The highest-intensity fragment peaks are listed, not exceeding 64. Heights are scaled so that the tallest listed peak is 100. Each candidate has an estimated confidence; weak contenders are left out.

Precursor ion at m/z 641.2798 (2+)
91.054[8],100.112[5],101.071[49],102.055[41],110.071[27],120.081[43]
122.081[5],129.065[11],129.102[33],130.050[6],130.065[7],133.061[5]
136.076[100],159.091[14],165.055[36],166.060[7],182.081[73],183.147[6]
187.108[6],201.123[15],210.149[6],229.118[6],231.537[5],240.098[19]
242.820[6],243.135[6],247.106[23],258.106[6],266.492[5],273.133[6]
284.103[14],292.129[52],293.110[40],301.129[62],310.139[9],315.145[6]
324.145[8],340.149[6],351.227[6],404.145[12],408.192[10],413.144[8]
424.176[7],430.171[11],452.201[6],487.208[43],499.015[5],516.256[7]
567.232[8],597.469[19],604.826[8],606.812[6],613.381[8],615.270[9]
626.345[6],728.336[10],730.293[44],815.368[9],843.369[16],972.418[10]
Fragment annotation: 182.081: y1; 310.139: y2; 301.129: b2; 487.208: b3; 615.270: b4; 730.293: b5; 972.418: b7; 292.129: y2-18; 293.110: y2-17; 273.133: a2; 201.123: int(DL-28); 229.118: int(DL); 240.098: int(EQ-18); 243.135: int(LE); 258.106: int(EQ); 315.145: int(WQ); 324.145: int(HW); 430.171: int(WQD); 452.201: int(HWQ); 567.232: int(HWQD); 101.071: imm Q; 102.055: imm E; 110.071: imm H; 136.076: imm Y; 159.091: imm W
Peptide call: YHWQDLEQY - 99%
Calculated mass: 1280.5462 Da
Error: -0.9 ppm
Bond coverage: 6 of 8
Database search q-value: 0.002
Species: Homo sapiens

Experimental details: The sample comes from Homo sapiens. Sample details: material: kidney tumour tissue; clinical group: renal cell carcinoma; extract: HLA class I immunopeptides (W6/32 immunoprecipitation); fraction: 4. Data were acquired on peptides that had not been treated with a protease. Recorded on Q Exactive HF.